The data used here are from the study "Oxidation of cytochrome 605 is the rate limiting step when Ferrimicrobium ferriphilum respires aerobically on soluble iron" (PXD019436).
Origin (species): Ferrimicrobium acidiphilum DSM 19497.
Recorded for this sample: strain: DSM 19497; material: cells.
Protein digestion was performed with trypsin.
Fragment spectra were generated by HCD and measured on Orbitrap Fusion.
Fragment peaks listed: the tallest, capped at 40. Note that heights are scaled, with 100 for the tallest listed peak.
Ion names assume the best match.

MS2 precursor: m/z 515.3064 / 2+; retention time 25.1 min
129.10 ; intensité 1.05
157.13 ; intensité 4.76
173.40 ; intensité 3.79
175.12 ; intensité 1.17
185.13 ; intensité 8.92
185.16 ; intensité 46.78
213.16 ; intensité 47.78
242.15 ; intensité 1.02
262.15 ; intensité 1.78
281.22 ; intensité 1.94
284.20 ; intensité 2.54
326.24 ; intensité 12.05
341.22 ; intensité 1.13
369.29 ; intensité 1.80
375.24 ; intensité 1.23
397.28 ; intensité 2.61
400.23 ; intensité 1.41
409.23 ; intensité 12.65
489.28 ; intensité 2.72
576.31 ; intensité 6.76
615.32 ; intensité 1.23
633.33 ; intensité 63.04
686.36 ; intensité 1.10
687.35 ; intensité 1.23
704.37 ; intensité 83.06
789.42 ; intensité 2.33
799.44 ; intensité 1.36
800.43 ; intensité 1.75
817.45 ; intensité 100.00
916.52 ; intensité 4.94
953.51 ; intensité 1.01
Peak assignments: 175.12 y1 +R, 262.15 y2 +S, 375.24 y3 +I, 489.28 y4 +N, 576.31 y5 +S, 633.33 y6 +G, 704.37 y7 +A, 817.45 y8 +I, 409.23 y8++, 916.52 y9 +V, 213.16 b2 +LV, 326.24 b3 +I, 397.28 b4 +A, 615.32 y6-H2O, 686.36 y7-H2O, 687.35 y7-NH3, 799.44 y8-H2O, 800.43 y8-NH3, 400.23 y8-H2O++, 185.16 a2, 369.29 a4, 157.13 int IA-CO, 185.13 int IA, 242.15 int IAG, 284.20 int VIA, 341.22 int VIAG
ID: LVIAGSNISR
ID confidence: 0.99
Molecular formula: C44H80N14O14; Calculated mass: 1028.5978 Da; Mass error: +0.4 ppm; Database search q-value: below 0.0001; Species: Ferrimicrobium acidiphilum